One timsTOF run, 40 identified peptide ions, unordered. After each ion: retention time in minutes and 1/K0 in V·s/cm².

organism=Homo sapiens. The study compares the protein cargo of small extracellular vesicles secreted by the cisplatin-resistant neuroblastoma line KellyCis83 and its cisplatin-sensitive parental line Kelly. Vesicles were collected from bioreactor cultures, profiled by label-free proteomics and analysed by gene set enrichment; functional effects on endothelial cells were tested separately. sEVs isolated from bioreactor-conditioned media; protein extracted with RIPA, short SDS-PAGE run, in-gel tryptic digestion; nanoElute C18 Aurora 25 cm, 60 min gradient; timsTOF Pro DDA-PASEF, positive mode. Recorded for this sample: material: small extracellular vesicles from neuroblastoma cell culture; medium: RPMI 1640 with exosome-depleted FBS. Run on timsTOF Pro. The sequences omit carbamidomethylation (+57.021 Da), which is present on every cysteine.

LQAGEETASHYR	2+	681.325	10.6	1.009
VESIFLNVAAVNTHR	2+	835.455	35.5	1.128
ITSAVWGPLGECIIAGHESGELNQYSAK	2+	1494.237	43.6	1.388
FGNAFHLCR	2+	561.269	20.8	0.889
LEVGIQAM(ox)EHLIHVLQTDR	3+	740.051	37.7	0.958
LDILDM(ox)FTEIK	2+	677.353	49.2	0.987
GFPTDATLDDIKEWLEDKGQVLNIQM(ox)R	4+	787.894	54.3	0.998
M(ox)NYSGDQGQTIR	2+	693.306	11.5	0.952
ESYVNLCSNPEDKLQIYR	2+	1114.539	32.9	1.243
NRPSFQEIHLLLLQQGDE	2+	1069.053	42.6	1.219
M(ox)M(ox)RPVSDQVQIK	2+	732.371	13.5	1.005
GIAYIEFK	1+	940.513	32.1	1.178
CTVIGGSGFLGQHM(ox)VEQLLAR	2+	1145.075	41.6	1.399
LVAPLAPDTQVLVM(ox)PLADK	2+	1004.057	46.4	1.198
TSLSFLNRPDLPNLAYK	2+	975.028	41.0	1.169
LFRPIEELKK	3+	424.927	20.4	0.748
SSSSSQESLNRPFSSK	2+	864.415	13.5	1.111
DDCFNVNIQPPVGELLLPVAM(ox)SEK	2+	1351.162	55.9	1.357
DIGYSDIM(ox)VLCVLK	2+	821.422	49.4	1.072
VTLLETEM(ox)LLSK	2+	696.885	40.6	1.018
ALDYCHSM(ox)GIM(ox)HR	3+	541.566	11.5	0.792
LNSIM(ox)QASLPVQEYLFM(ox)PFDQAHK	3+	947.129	50.3	1.008
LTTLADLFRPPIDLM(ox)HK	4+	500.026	46.9	0.834
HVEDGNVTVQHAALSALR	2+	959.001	23.1	1.184
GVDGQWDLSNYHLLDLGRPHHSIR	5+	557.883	35.5	0.862
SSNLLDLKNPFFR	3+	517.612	43.2	0.799
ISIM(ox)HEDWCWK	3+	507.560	29.8	0.765
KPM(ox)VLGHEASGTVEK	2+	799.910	10.2	1.045
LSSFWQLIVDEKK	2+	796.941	44.4	1.091
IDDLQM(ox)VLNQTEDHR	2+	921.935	32.1	1.121
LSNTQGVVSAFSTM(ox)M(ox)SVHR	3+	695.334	25.5	0.951
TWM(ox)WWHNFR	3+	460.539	36.6	0.753
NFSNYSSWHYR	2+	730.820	22.7	1.013
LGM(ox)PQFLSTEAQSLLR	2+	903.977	44.9	1.130
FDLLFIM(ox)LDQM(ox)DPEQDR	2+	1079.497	54.7	1.204
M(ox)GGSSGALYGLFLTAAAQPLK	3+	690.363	53.2	0.976
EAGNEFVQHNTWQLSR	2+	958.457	26.6	1.148
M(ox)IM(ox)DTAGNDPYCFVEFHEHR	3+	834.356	29.6	0.954
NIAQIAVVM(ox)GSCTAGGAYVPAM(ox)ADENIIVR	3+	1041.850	42.8	1.284
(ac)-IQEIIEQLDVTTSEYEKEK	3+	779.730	54.1	1.032